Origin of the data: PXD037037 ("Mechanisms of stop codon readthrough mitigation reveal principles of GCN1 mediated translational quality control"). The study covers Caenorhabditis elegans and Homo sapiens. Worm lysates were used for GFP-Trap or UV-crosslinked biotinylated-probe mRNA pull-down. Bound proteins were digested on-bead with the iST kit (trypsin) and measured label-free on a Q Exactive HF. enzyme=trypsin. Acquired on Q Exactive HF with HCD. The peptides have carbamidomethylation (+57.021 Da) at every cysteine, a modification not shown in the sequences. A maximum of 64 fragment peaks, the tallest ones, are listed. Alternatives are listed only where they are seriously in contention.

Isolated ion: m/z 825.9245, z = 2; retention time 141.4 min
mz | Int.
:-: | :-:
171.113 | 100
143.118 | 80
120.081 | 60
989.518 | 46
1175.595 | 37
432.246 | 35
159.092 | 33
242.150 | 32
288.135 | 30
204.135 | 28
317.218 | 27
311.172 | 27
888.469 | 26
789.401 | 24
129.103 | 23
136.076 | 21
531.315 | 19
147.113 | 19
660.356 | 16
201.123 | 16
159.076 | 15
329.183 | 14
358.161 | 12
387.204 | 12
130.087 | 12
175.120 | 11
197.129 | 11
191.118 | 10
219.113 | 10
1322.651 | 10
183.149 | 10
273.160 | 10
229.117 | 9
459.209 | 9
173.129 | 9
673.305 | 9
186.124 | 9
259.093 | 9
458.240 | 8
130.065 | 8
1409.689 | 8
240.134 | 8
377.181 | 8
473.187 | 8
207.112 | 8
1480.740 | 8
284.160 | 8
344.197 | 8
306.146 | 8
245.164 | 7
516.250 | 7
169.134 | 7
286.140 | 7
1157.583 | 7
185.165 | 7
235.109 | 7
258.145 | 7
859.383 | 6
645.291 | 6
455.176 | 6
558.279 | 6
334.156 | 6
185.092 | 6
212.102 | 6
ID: AVASFWTVEEVDLGK
ID confidence: almost certain
Also possible: n/a
Explained intensity: 82% | Backbone bonds with an ion: 13 of 14 | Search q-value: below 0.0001 | Source protein: Ribonucleoside-diphosphate reductase small chain (rnr-2, P42170) | Residues: 89-103 | Precursor neutral mass: 1649.834 Da
Fragment assignments:
120.081  imm F
129.103  y1-H2O
130.087  y1-NH3
143.118  a2
147.113  y1
159.076  internal-AS
159.092  imm W
171.113  b2
173.129  internal-TV-CO
186.124  y2-H2O
201.123  internal-TV
204.135  y2
207.112  internal-SF-CO
229.117  internal-VE
235.109  internal-SF
240.134  internal-VAS-H2O
242.150  b3
258.145  internal-VAS
259.093  internal-EE
286.140  internal-DLG
288.135  internal-WT
306.146  internal-ASF
311.172  b4-H2O
317.218  y3
329.183  b4
334.156  internal-FW
358.161  internal-VEE
387.204  internal-WTV
432.246  y4
458.240  b5-H2O
459.209  internal-TVEE
473.187  internal-EEVD
516.250  internal-WTVE
531.315  y5
660.356  y6
789.401  y7
888.469  y8
989.518  y9
1157.583  y10-H2O
1175.595  y10
1409.689  y12
1480.740  y13